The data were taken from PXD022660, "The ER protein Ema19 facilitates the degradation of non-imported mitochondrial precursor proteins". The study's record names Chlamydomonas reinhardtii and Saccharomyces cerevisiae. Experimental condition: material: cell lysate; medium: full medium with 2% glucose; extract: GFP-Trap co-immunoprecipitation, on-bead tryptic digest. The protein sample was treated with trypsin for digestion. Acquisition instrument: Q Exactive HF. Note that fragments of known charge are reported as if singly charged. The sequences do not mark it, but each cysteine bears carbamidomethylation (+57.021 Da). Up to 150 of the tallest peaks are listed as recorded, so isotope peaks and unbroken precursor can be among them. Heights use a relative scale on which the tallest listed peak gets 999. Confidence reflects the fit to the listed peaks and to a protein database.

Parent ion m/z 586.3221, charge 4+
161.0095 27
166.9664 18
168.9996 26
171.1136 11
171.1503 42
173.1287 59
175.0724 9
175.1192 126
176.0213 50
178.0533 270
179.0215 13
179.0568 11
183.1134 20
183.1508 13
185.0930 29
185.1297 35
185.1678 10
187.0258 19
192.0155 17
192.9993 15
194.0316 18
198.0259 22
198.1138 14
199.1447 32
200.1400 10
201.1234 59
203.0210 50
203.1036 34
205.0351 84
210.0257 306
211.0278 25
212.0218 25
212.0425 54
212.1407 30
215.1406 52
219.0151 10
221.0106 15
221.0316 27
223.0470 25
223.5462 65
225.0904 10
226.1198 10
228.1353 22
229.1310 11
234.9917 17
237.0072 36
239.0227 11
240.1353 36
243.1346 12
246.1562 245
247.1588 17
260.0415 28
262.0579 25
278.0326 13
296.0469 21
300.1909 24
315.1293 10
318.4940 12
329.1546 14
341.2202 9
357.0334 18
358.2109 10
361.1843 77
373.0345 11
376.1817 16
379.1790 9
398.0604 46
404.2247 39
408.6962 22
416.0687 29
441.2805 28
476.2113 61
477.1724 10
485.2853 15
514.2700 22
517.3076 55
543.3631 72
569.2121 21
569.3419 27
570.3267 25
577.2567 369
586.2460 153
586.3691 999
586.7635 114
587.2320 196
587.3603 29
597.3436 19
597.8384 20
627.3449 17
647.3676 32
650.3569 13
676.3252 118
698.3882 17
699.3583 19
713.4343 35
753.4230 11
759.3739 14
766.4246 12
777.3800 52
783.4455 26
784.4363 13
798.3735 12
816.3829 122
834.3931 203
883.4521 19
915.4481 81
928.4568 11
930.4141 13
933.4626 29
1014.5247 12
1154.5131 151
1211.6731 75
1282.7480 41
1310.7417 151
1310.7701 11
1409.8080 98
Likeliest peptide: ALKQEGAANKTVVVVGTVTDDAR (prob. 99%)
PTMs: none; Calculated mass: 2341.2601 Da; Error: -0.4 ppm; Explained intensity: 38%; Bonds covered: 17 of 22; Protein match: Large ribosomal subunit protein eL18B (RPL18B, P0CX50); Residues: 70-92; Neutral mass: 2341.259 Da; Residues whose order the peaks leave open: A1-L2, K3-Q4, A8-N9, K10-V12
Peak annotations:
y1 175.1192
y2 246.1562
y3 361.1843
y4 476.2113
y5 577.2567
y6 676.3252
y7 777.3800
y8 834.3931
y9 933.4626
b2 185.1297
b4 441.2805
b5 570.3267
b6 627.3449
b7 698.3882
b9 883.4521
b12 1211.6731
b13 1310.7417
b14 1409.8080
b16^2+ 783.4455
y2-NH3 229.1310
y7-H2O 759.3739
y8-H2O 816.3829
y8-H2O^2+ 408.6962
y9-H2O 915.4481
y10-H2O 1014.5247
b4-H2O^2+ 212.1407
b12-H2O^2+ 597.3436
b13-NH3^2+ 647.3676
a13 1282.7480
VV-CO internal 171.1503
TV-CO internal 173.1287
TV-H2O internal 183.1134
VV internal 199.1447
TV internal 201.1234
TVV internal 300.1909
QEG internal 315.1293
y2 iso1 247.1588